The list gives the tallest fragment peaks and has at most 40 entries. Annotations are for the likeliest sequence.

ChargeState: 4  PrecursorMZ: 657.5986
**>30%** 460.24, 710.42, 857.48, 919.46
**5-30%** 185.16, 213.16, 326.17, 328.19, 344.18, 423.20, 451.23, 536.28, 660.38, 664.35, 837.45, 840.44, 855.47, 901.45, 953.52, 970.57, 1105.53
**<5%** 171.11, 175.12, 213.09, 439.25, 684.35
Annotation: 460.24 -> y8++ | 919.46 -> y8 | 185.16 -> a2 | 840.44 -> b9 | 451.23 -> y8-H2O++ | 855.47 -> y8-CH4SO | 1105.53 -> y10 | 953.52 -> b10 | 328.19 -> b3 | 213.16 -> b2 | 536.28 -> y4 | 664.35 -> y5 | 901.45 -> y8-H2O | 423.20 -> y3 | 684.35 -> b7 | 171.11 -> internal AV | 175.12 -> y1
Leading candidate: LVDVGEAVGIVAAQSIGEPGTQLTM[Oxidation]R (probable)
Chemical formula: C112H191N31O39S | Theoretical neutral mass: 2626.3636 Da | Explained intensity: 58% | Neutral mass: 2626.365 Da

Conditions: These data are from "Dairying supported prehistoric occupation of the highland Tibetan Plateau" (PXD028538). The sample: extract: SP3 protein extraction, tryptic peptides. The proteins underwent trypsin digestion. The instrument was Q Exactive.